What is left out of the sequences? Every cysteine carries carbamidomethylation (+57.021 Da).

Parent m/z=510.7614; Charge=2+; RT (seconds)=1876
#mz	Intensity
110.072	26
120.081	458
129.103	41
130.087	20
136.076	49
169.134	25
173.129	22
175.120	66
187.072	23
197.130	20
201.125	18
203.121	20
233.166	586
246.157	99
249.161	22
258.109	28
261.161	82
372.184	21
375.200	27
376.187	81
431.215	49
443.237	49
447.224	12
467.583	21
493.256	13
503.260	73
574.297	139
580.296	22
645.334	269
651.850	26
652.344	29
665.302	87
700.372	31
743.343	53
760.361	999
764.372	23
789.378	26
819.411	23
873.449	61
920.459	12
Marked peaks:
m/z 175.120: y1
m/z 246.157: y2
m/z 375.200: y3
m/z 503.260: y4
m/z 574.297: y5
m/z 645.334: y6
m/z 760.361: y7
m/z 873.449: y8
m/z 261.161: b2
m/z 376.187: b3
m/z 447.224: b4
m/z 233.166: a2
m/z 187.072: internal DA
m/z 258.109: internal QE
m/z 120.081: immonium F
Putative IDs: {"FIDAAQEAR": "very high"}
Mods: none; Elemental formula: C44H69N13O15; Theoretical neutral mass: 1019.5036 Da; Share of listed intensity explained: 80%; Protein: Glucosidase 2 subunit beta (PRKCSH, P14314); Position in protein: 366-374; Taxon: Homo sapiens; Observed mass: 1019.508 Da; Order taken from the database: none

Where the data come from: Biological source: Homo sapiens. Fragmentation method: HCD.